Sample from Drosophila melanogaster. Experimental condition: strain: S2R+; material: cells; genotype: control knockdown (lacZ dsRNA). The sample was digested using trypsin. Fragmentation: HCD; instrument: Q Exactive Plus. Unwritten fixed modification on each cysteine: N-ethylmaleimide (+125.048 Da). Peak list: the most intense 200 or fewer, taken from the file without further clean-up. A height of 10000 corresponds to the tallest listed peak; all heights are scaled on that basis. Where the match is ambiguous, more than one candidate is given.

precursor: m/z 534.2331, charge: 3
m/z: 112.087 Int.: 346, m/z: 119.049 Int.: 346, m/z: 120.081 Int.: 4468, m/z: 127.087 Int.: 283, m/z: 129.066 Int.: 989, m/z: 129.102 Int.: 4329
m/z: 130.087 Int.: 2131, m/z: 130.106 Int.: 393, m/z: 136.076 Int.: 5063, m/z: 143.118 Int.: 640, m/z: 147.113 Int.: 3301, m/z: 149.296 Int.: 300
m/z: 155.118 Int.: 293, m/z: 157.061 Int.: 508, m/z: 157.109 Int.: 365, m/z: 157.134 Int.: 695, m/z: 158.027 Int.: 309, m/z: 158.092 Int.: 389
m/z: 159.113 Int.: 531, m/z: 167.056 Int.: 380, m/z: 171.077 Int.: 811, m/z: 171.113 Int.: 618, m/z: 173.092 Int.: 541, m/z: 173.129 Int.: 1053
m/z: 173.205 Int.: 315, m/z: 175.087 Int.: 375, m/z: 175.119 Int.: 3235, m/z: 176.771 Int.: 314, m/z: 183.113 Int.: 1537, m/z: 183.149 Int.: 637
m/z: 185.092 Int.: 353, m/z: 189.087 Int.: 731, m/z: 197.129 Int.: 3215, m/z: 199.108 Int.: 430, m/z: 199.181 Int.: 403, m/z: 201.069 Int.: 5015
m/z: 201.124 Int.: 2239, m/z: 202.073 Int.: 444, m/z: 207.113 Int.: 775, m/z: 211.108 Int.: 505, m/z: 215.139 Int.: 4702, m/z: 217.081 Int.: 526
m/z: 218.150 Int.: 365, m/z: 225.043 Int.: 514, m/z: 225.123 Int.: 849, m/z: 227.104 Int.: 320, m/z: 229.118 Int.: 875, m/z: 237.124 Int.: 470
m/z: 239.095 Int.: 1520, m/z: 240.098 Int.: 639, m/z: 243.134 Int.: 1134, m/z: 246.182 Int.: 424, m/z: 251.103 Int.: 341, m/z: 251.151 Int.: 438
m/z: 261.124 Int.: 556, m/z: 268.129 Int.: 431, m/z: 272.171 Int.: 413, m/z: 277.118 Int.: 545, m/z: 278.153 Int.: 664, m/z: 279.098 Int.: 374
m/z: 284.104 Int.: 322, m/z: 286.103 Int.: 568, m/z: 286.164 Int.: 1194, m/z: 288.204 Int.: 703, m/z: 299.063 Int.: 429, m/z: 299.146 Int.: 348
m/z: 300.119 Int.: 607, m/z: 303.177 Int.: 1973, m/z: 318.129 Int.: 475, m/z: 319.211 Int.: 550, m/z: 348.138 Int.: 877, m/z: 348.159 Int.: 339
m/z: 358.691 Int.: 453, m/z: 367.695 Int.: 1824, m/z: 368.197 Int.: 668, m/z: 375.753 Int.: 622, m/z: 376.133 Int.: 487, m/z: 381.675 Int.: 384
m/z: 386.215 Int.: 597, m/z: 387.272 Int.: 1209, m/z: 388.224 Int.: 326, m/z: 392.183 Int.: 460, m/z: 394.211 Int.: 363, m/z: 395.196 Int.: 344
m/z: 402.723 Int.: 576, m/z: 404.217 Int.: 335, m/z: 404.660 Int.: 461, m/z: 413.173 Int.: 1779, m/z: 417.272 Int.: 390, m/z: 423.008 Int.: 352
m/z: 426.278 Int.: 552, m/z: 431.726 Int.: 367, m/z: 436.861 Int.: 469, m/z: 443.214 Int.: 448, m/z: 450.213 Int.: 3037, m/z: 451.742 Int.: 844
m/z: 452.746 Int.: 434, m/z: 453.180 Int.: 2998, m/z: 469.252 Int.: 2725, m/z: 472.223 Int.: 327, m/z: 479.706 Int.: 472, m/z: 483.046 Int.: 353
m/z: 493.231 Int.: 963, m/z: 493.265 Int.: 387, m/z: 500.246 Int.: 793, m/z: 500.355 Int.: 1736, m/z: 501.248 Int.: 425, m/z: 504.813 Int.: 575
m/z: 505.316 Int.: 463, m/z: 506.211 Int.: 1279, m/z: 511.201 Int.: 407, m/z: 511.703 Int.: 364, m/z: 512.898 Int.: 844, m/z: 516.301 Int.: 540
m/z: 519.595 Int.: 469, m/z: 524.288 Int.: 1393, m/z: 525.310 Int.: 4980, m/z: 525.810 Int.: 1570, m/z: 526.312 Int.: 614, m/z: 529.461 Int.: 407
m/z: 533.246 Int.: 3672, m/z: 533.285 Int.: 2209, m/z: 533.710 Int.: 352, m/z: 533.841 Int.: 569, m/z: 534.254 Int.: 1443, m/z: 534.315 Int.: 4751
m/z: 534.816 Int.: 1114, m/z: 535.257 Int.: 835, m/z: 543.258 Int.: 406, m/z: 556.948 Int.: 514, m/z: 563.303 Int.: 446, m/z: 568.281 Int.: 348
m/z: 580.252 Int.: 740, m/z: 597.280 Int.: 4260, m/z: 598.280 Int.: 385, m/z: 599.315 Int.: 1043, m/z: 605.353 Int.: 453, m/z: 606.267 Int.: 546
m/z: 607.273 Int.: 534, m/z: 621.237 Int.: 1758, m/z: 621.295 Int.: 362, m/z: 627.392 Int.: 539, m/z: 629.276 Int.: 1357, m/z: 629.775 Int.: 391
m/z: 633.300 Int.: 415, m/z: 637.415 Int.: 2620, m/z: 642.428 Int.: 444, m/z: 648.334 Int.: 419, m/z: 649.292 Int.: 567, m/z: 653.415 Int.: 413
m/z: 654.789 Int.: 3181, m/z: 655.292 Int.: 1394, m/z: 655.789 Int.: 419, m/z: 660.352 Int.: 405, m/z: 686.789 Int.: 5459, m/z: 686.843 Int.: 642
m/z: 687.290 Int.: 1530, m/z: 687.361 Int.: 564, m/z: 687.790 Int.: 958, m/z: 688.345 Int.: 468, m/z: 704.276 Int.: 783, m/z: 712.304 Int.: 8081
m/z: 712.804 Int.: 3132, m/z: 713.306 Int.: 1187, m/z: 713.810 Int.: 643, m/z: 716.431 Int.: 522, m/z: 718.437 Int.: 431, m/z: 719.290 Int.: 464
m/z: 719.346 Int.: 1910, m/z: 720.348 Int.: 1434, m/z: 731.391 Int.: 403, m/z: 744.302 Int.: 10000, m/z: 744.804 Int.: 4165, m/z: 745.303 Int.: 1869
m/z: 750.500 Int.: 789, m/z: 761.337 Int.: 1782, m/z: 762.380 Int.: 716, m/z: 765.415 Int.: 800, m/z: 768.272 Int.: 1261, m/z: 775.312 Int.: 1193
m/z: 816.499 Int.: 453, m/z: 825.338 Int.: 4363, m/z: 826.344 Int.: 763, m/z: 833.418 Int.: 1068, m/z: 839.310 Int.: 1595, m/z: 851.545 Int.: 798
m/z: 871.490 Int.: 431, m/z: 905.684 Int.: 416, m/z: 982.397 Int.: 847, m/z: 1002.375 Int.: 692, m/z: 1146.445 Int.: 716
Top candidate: LDDRVYAM[Oxidation]DCMK (near certain, 99%)
Modifications: oxidation on M8
Monoisotopic mass: 1599.6731 Da
Matched intensity: 37%
Neutral mass: 1599.677 Da
Order taken from the database: none
Matched peaks: 112.09 imm. R-NH3, 129.10 y1-H2O, 130.09 y1-NH3, 130.11 y1-H2O isotope, 136.08 imm. Y, 147.11 y1, 201.12 a2, 211.11 b2-H2O, 229.12 b2, 261.12 y2-NH3, 278.15 y2, 500.25 b4, 501.25 b4 isotope, 506.21 y3, 512.90 parent-CH4SO^3, 597.28 y9-CH4SO^2, 599.32 b5, 621.24 y4, 629.28 y9^2, 629.78 y9^2 isotope, 654.79 y10-CH4SO^2, 655.29 y10-CH4SO^2 isotope, 655.79 y10-CH4SO^2 2nd isotope, 686.79 y10^2, 687.29 y10^2 isotope, 687.79 y10^2 2nd isotope, 704.28 y5-CH4SO, 712.30 y11-CH4SO^2, 712.80 y11-CH4SO^2 isotope, 713.31 y11-CH4SO^2 2nd isotope, 713.81 y11-CH4SO^2 3rd isotope, 744.30 y11^2, 744.80 y11^2 isotope, 745.30 y11^2 2nd isotope, 762.38 b6, 768.27 y5, 775.31 y6-CH4SO, 833.42 b7, 839.31 y6, 1002.38 y7